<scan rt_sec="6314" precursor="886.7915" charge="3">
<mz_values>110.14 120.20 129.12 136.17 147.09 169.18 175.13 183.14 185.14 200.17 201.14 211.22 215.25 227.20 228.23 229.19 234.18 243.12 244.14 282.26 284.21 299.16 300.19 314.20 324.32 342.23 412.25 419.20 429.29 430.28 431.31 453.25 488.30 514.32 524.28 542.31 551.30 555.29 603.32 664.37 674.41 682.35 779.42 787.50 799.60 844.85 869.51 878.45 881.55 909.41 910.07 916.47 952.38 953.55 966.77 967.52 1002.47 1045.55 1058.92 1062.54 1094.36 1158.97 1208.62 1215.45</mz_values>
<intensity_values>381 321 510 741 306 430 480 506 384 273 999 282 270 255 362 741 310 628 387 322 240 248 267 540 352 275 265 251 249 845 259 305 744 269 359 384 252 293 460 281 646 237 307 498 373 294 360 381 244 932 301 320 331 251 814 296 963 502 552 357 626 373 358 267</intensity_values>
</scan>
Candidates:
1. EVLEALADERNPLYEEIADVTIR | 99%
Formula: C116H188N30O41
Mass error: -0.8 ppm
Backbone bonds with an ion: 14 of 22
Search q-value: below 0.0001
Precursor neutral mass: 2657.353 Da
Residues the ladder does not order: E1-V2, E4-A5, A7-D8, R10-L13, V20-I22
Peak assignments: 175.13 y1 | 488.30 y4 | 603.32 y5 | 674.41 y6 | 787.50 y7 | 916.47 y8 | 1045.55 y9 | 1208.62 y10 | 844.85 y14(2+) | 909.41 y15(2+) | 1002.47 y17(2+) | 1058.92 y18(2+) | 1158.97 y20(2+) | 1215.45 y21(2+) | 229.19 b2 | 342.23 b3 | 542.31 b5 | 211.22 b2-H2O | 453.25 b4-H2O | 524.28 b5-H2O | 201.14 a2 | 314.20 a3 | 514.32 a5 | 136.17 immonium Y

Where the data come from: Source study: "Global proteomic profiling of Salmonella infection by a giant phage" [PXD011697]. Sample details: organism: Salmonella enterica serovar Typhimurium; material: cells; medium: M9CA medium with glucose. For digestion, trypsin was used. Instrument of acquisition: Orbitrap Fusion Lumos. MS2 resolution: low (0.5 m/z tolerance).